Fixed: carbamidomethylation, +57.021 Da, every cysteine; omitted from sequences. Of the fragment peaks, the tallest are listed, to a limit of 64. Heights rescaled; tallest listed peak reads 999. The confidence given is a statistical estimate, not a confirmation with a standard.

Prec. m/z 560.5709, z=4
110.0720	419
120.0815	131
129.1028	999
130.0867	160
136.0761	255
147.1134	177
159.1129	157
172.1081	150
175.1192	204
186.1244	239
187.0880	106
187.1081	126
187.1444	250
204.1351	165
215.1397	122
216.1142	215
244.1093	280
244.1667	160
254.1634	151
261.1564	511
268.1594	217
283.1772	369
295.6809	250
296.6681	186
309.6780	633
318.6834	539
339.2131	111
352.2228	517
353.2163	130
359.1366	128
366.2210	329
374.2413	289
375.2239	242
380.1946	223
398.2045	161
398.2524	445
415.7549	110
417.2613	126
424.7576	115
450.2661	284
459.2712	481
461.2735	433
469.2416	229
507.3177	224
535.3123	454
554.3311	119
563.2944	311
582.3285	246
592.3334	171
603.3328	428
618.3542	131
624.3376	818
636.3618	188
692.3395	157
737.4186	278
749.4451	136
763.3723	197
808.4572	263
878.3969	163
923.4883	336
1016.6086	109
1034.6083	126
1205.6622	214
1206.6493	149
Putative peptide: RLQHTLVSVPGKDAIYSLGGK, probability 0.99
PTMs: none
Formula: C100H167N29O29
Monoisotopic mass: 2238.2485 Da
Precursor error: +2.7 ppm
Explained intensity: 71%
Protein: Kelch repeat and BTB domain-containing protein 4 (KBTBD4, Q9NVX7)
Location: 334-354
Taxon: Homo sapiens
Ion assignments: y1-H2O = 129.1028, y6 = 624.3376, b5-H2O(2+) = 309.6780, b5(2+) = 318.6834, y3 = 261.1564, b8-H2O(2+) = 459.2712, b4 = 535.3123, b3 = 398.2524, y5 = 461.2735, y12(2+) = 603.3328, imm. H = 110.0720, internal PGK = 283.1772, y9 = 923.4883, b6-H2O(2+) = 366.2210, y4 = 374.2413, y7 = 737.4186, y8 = 808.4572, imm. Y = 136.0761, internal TL-CO = 187.1444, internal PGKDAI = 582.3285, b6(2+) = 375.2239, y2-H2O = 186.1244, internal PGKDA = 469.2416, a4 = 507.3177, b4(2+) = 268.1594, y12 = 1205.6622, b5 = 636.3618, y1 = 147.1134, y2 = 204.1351, internal PGKD = 398.2045, y1-NH3 = 130.0867, b6 = 749.4451, b5-H2O = 618.3542, y2-NH3 = 187.1081, b9 = 1034.6083, internal TL = 215.1397, b7(2+) = 424.7576, b7-H2O(2+) = 415.7549, b9-H2O = 1016.6086
Likely also present: GWDAEGSPFR (2+, m/z 561.26): y1 = 175.1192, b2 = 244.1093, b3 = 359.1366, y5 = 563.2944, y6 = 692.3395, y7 = 763.3723

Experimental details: The sample material stems from Homo sapiens. Frag. method: HCD.